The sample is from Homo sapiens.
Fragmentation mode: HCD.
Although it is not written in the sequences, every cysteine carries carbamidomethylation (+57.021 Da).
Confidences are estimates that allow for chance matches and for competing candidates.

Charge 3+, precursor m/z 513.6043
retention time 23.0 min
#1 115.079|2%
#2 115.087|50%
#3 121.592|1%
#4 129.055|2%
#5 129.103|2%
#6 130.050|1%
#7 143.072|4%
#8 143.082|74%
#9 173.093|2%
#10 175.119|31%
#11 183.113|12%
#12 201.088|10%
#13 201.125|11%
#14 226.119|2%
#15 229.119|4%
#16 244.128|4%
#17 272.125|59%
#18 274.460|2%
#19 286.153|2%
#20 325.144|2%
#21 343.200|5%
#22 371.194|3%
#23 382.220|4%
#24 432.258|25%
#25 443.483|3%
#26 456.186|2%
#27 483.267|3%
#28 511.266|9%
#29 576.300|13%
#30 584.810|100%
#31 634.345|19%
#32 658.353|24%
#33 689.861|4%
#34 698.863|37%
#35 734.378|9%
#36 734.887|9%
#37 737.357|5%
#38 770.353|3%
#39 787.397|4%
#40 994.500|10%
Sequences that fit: {"AAEVPQREPEKER": "very high"}
Modified residues: none
Calculated mass: 1537.7849 Da
Mass error: +4.0 ppm
Matched intensity: 91%
Protein: Protein OS-9 (OS9, Q13438)
Position in protein: 392-404
Species: Homo sapiens
Precursor neutral mass: 1537.791 Da
Residues whose order the peaks leave open: P5-R7, P9-E10, K11-E12
Marked peaks:
* 175.119 = y1
* 432.258 = y3
* 658.353 = y5
* 787.397 = y6
* 584.810 = y9^2+
* 634.345 = y10^2+
* 698.863 = y11^2+
* 734.378 = y12^2+
* 143.082 = b2
* 272.125 = b3
* 371.194 = b4
* 286.153 = y2-H2O
* 576.300 = y9-NH3^2+
* 689.861 = y11-H2O^2+
* 115.087 = a2
* 244.128 = a3
* 343.200 = a4
* 173.093 = int(AE-CO)
* 201.088 = int(AE)
* 201.125 = int(EV-CO)
* 226.119 = int(PQ)
* 229.119 = int(EV)
* 382.220 = int(PQR)
* 511.266 = int(PQRE)
* 737.357 = int(PQREPE)
* 734.887 = y12^2+ iso1